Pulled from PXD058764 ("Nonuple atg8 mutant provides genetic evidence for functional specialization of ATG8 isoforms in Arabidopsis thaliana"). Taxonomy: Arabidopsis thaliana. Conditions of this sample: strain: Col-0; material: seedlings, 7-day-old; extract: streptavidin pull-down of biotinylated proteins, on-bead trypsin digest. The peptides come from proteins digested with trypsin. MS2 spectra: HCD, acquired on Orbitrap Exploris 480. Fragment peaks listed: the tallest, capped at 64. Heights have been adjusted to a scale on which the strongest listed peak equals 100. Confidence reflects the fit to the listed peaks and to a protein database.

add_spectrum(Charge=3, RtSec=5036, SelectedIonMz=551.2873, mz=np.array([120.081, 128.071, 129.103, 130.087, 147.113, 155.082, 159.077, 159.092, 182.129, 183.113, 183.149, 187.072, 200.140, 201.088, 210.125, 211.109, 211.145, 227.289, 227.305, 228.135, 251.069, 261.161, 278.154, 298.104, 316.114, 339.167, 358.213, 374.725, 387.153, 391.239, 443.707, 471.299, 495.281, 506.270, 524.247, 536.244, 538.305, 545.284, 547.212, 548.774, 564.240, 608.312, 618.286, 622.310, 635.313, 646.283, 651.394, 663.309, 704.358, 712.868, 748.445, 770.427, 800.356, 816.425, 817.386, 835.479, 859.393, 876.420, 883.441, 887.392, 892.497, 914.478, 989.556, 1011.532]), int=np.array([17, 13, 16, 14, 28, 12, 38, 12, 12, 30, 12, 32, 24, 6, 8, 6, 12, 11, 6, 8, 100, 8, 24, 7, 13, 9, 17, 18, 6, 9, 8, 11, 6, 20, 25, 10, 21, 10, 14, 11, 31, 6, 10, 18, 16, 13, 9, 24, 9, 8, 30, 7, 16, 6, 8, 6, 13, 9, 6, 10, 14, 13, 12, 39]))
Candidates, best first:
  QVQGEVPGSPIFIMK with a sodium ion in place of a proton (+21.982 Da) (unlocalised) (confidence 90%)
Measured neutral mass: 1650.840 Da
What each peak is:
120.081: immonium F
129.103: y1-H2O
130.087: y1-NH3
147.113: y1
155.082: int(PG)
183.149: int(PI-CO)
200.140: a2
210.125: b2-H2O
211.109: b2-NH3
211.145: int(PI)
228.135: b2
261.161: int(IF)
278.154: y2
339.167: b3-NH3
358.213: int(PIF)
374.725: y6^2
391.239: y3
471.299: int(PIFI)
495.281: y9^2
536.244: a5
538.305: y4
545.284: precursor-H2O^3
547.212: b5-NH3
564.240: b5
635.313: a6
646.283: b6-NH3
651.394: y5
663.309: b6
704.358: y13-NH3^2
712.868: y13^2
748.445: y6
800.356: b8-NH3
817.386: b8
835.479: y7
887.392: b9-NH3
892.497: y8
989.556: y9